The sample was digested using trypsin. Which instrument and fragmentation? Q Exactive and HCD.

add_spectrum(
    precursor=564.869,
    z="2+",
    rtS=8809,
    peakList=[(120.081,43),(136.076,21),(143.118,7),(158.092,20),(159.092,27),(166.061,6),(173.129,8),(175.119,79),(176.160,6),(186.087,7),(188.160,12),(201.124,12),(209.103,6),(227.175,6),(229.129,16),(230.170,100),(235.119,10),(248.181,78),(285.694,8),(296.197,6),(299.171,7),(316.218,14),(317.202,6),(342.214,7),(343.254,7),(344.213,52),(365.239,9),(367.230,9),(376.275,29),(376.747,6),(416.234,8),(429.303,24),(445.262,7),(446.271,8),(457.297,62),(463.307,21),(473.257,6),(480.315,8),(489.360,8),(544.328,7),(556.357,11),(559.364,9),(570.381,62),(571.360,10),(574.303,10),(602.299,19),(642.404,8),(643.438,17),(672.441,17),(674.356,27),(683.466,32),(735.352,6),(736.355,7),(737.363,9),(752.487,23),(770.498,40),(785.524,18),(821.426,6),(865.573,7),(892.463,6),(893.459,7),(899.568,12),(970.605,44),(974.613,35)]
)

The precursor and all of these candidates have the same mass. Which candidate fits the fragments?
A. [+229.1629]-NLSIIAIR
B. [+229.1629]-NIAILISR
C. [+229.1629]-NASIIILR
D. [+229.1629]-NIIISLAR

D ([+229.1629]-NIIISLAR). A count of matched b and y ions gives 7 for A, 5 for B, 3 for C and 9 for D.

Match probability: 0.99
Peaks accounted for:
158.092,y_1-NH3
173.129,internal-IS-CO
175.119,y_1
201.124,internal-IS
227.175,internal-II
229.129,y_2-NH3
230.170,tag ion
316.218,a_1
342.214,y_3-NH3
344.213,b_1
429.303,a_2
446.271,y_4
457.297,b_2
556.357,precursor-NH3++
570.381,b_3
672.441,y_6
683.466,b_4
752.487,b_5-H2O
770.498,b_5
785.524,y_7
865.573,b_6-H2O